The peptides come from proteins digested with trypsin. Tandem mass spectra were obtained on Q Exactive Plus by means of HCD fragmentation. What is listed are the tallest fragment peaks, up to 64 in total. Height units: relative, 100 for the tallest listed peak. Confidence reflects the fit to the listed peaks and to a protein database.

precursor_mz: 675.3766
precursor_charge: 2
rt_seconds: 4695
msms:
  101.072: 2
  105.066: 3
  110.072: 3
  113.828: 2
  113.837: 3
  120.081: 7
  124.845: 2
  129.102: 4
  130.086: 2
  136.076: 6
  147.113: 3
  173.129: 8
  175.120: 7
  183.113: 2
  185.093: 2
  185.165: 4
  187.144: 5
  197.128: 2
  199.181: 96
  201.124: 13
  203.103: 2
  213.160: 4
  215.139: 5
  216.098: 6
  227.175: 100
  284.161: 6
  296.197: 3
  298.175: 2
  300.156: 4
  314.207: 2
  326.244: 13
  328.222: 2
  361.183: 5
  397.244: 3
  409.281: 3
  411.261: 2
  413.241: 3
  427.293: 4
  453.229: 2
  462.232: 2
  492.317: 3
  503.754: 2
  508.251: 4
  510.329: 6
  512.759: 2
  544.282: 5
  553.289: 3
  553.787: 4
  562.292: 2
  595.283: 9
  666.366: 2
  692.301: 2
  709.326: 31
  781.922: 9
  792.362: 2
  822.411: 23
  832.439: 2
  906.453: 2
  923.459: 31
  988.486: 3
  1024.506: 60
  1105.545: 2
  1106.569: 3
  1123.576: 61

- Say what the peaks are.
  120.081 -> F immonium, 173.129 -> internal VT-28, 175.120 -> y1, 183.113 -> internal VT-18, 185.093 -> internal TT-18, 185.165 -> internal IV-28, 187.144 -> internal TI-28, 197.128 -> internal TI-18, 199.181 -> a2, 201.124 -> internal VT, 203.103 -> internal TT, 213.160 -> internal IV, 215.139 -> internal TI, 227.175 -> b2, 296.197 -> internal IVT-18, 314.207 -> internal IVT, 326.244 -> b3, 361.183 -> y3, 409.281 -> b4-18, 427.293 -> b4, 453.229 -> y8-18^2, 462.232 -> y8^2, 503.754 -> y9-18^2, 508.251 -> y4, 510.329 -> b5-18, 512.759 -> y9^2, 553.289 -> y10-18^2, 553.787 -> y10-18^2 M+1, 562.292 -> y10^2, 595.283 -> y5, 666.366 -> precursor-18^2, 692.301 -> y6-17, 709.326 -> y6, 822.411 -> y7, 923.459 -> y8, 1024.506 -> y9, 1123.576 -> y10

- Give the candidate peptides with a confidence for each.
  LIVTTINSFGER - 99%

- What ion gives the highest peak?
  m/z 227.175: b2, the first 2 residues (LI), charge 1+.

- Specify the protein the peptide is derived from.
  Cysteine synthase (WBGene00098732, A0A2A6B704, Pristionchus pacificus), residues 664 to 675.